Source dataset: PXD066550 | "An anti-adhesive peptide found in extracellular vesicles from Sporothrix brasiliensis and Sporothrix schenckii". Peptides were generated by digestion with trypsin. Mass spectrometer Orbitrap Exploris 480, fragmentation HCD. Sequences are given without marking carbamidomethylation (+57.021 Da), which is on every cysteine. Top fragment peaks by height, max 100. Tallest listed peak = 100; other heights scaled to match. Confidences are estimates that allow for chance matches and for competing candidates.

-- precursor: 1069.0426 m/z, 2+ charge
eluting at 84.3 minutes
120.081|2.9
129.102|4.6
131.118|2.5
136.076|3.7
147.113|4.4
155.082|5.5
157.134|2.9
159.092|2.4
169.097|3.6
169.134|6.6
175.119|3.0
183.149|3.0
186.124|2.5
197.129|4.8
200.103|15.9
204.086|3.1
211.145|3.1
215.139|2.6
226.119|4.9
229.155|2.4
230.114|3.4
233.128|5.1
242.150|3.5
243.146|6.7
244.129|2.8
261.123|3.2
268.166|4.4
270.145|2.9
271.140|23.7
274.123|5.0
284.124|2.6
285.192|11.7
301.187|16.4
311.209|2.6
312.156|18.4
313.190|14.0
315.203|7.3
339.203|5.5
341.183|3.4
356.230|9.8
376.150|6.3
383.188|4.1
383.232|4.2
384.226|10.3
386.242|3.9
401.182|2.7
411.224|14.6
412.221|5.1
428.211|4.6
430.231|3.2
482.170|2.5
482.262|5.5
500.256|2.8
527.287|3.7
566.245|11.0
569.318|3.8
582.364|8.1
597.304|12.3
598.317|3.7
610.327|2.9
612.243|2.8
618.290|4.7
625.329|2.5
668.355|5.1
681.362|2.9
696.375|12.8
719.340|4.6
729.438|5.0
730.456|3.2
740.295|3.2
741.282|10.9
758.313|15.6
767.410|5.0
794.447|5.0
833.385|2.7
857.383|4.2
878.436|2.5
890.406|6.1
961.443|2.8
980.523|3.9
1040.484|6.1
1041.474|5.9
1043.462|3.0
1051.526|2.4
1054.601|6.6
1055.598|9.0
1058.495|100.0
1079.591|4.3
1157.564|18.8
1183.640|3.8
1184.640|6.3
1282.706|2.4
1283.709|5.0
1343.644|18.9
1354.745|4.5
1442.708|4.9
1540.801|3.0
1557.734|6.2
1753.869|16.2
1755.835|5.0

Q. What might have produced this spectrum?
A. AGAVAPIDVWVPAGNTGMEPGK, firm

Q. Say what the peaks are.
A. 1058.495 y11, 1343.644 y13, 1157.564 y12, 301.187 y3, 200.103 b3, 1557.734 y15, 1040.484 y11-H2O, 890.406 y9, 1041.474 y11-NH3, 339.203 AVAP internal, 412.221 y4-H2O, 794.447 b9, 226.119 PAG internal, 1442.708 y14, 618.290 y6, 719.340 y7, 129.102 y1-H2O, 268.166 VAP internal, 147.113 y1, 1079.591 b11, 980.523 b10, 242.150 AVA internal, 430.231 y4, 961.443 y10, 833.385 y8, 401.182 DVW internal, 284.124 EPG internal, 186.124 y2-H2O, 159.092 immonium W

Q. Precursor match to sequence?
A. Theoretical m/z 1069.0410; mass error +1.5 ppm.

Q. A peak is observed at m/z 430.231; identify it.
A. m/z 430.231: y4, the last 4 residues (EPGK), charge 1+.

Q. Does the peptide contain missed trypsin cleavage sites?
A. No missed cleavages.

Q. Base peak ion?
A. Ion: y11. m/z: 1058.495. Corresponds to the last 11 residues (PAGNTGMEPGK), charge 1+.